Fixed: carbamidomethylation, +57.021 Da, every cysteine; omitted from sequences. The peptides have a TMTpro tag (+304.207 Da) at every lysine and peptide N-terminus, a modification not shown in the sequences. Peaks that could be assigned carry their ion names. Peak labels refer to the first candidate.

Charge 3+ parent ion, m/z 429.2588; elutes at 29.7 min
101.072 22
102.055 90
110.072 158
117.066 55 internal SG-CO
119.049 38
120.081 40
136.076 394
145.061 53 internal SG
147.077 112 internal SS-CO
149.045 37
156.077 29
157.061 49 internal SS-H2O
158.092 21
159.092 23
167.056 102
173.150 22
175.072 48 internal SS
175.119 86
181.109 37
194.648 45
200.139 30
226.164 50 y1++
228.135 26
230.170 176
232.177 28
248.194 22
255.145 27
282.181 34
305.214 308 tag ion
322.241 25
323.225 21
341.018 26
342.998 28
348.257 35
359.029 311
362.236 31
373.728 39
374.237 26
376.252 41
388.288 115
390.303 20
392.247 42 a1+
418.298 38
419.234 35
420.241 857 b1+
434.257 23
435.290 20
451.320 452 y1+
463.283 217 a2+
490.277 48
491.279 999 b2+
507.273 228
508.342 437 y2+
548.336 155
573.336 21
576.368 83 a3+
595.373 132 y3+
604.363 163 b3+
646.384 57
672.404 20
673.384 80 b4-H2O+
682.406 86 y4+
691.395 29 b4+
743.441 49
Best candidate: DAISSGK - confident, 98%
PTMs: only the fixed ones; Formula: C43[13C]14H98N10[15N]4O18; Calculated monoisotopic mass: 1284.7535 Da; Mass error: +0.9 ppm; Neutral mass: 1284.755 Da

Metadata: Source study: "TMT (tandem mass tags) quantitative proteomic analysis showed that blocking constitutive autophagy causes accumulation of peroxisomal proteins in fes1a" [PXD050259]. Source organism: Arabidopsis thaliana. Conditions of this sample: material: seedlings; medium: MS solid medium. The digest was prepared with trypsin. Tandem mass spectra were obtained on Q Exactive HF by means of HCD fragmentation.